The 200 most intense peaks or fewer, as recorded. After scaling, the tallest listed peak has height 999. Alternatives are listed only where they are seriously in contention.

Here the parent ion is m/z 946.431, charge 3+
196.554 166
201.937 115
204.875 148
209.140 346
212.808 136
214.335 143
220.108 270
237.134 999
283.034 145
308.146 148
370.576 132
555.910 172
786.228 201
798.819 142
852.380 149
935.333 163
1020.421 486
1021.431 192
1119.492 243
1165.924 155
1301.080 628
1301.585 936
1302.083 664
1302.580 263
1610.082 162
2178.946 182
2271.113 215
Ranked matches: {"VHPDVSDRYYGC[Carbamidomethyl]GLVVPEC[Carbamidomethyl]LEGC[Carbamidomethyl]R": "60%"}
Measured neutral mass: 2836.271 Da
Assignments: 209.140 a2, 237.134 b2, 1020.421 y8, 1021.431 y8 iso1, 1119.492 y9, 1301.080 y22(2+), 1301.585 y22(2+) iso1, 1302.083 y22(2+) iso2, 1302.580 y22(2+) iso3

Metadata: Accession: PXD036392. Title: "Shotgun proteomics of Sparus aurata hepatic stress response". Source organism: Sparus aurata. The sample: material: liver; trial: net handling; time: 45 days. The digesting enzyme was trypsin. The mass spectrometer was Q Exactive.